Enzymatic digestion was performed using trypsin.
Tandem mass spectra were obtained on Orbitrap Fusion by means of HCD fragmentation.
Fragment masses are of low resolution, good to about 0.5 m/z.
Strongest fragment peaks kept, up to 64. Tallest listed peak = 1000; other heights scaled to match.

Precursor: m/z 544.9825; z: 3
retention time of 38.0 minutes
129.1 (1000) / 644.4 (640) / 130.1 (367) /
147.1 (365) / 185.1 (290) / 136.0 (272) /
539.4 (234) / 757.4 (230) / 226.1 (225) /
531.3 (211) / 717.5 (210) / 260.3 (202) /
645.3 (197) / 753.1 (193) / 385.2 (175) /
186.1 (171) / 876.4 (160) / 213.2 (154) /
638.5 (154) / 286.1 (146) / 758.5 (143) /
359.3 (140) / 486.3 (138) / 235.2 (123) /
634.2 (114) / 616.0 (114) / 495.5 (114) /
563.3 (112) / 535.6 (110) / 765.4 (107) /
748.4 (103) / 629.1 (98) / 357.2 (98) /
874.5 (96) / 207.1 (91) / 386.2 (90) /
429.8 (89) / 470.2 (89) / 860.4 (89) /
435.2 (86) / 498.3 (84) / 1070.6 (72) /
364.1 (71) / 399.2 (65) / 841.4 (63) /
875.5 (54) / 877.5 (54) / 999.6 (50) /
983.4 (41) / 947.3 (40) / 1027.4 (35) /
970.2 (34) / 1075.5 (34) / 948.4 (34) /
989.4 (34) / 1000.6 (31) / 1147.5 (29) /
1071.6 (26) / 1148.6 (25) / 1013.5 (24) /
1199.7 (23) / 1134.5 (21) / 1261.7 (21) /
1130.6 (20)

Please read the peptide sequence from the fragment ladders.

The precursor's neutral mass is 1631.926 Da, given m/z 544.9825 and charge 3+.

y series, read from the C-terminus, beginning at water plus a proton (19.018):
y1 147.1: +128.1 = K/Q
y2 260.3: +113.2 = L/I
y3 359.3: +99.0 = V
y5 531.3: +172.0 = perhaps A + T, or D + G (order unknown)
y6 644.4: +113.1 = L/I
y7 757.4: +113.0 = L/I
y9 999.6: +242.2 = perhaps E + L/I, or K/Q + N (order unknown)
y10 1070.6: +71.0 = A
y11 1199.7: +129.1 = E
MH+ minus the last y ion: 433.2 = an open gap

b series read N-terminus first; origin at a proton (1.007):
b? 563.3: +562.3 = an open gap
b? 634.2: +70.9 = A
b? 748.4: +114.2 = N
b? 876.4: +128.0 = K/Q
b? 989.4: +113.0 = L/I

Putting the steps together: {433.2}EAN(K/Q)LL{172.0}VL(K/Q). This is not a full sequence. I and L are not distinguished.

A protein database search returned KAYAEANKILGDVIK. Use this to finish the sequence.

433.2: KAYA, 433.233 by calculation
172.0: GD, 172.048 by calculation
Calculated mass 1631.925 Da; observed 1631.926 Da.

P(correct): 0.99
Fragment matches: 129.1 = y1-H2O, 136.0 = Y immonium, 147.1 = y1, 260.3 = y2, 359.3 = y3, 429.8 = b8-H2O 2+, 486.3 = b9-H2O 2+, 495.5 = b9 2+, 531.3 = y5, 563.3 = b5, 634.2 = b6, 644.4 = y6, 645.3 = y6 isotope, 717.5 = y13 2+, 748.4 = b7, 753.1 = y14 2+, 757.4 = y7, 758.5 = y7 isotope, 876.4 = b8, 877.5 = b8 isotope, 989.4 = b9, 999.6 = y9, 1000.6 = y9 isotope, 1070.6 = y10, 1071.6 = y10 isotope, 1199.7 = y11